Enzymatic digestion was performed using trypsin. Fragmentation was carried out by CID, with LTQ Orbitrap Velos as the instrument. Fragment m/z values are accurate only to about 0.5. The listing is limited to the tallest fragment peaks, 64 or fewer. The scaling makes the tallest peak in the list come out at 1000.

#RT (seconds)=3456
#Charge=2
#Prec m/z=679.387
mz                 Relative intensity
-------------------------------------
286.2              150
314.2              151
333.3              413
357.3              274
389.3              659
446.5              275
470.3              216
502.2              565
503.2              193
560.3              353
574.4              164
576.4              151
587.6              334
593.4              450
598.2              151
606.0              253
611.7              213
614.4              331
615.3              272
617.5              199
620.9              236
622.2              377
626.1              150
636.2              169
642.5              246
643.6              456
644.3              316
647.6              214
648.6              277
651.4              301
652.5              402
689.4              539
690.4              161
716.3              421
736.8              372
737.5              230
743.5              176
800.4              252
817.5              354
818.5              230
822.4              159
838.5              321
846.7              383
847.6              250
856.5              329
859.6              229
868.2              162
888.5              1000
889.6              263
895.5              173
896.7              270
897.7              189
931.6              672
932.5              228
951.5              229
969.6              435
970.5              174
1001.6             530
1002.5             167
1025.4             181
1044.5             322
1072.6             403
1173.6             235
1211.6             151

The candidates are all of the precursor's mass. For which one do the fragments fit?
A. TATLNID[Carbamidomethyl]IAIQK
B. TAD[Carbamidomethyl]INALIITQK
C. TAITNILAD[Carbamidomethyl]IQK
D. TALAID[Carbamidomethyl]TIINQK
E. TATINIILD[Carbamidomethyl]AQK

It's D: TALAID[Carbamidomethyl]TIINQK. Matches (b and y ions) = 4 for A, 3 for B, 7 for C, 16 for D and 3 for E.

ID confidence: probable, 90%
Fragment ions:
  888.5 y7
  389.3 y3
  502.2 y4
  1001.6 y8
  593.4 y10 2+
  969.6 b9
  716.3 y6
  1072.6 y9
  856.5 b8
  357.3 b4
  889.6 y7 iso1
  642.5 b6
  951.5 b9-H2O
  470.3 b5
  503.2 y4 iso1
  743.5 b7
  970.5 b9 iso1
  1002.5 y8 iso1
  1211.6 b11
  286.2 b3